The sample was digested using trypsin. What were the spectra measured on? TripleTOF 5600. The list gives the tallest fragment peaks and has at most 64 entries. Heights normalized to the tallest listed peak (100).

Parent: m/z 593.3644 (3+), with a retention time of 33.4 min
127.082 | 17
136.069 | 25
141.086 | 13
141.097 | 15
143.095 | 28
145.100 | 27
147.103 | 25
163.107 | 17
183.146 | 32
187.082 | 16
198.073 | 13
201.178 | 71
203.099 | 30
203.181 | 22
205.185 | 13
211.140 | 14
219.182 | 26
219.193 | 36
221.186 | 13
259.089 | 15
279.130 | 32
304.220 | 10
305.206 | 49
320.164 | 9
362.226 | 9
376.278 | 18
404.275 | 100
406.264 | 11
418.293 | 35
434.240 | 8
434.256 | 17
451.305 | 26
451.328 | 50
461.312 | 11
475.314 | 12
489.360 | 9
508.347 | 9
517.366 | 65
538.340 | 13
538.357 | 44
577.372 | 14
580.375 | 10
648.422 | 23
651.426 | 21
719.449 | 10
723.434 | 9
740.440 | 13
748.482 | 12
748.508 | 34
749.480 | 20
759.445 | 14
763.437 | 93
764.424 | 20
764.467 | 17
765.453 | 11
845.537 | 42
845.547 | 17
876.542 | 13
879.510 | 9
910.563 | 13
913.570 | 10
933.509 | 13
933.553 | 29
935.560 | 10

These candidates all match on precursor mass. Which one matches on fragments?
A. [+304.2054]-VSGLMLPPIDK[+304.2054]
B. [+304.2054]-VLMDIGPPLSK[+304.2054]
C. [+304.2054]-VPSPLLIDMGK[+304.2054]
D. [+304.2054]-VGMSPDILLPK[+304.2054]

Option B: [+304.2054]-VLMDIGPPLSK[+304.2054]. b and y ions with a match: 1 for A, 8 for B, 3 for C and 2 for D.

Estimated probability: 0.99
Fragment assignments:
b1	404.275
b2	517.366
y2	538.357
y3	651.426
y4	748.482
b4	763.437
y5	845.537
b6	933.553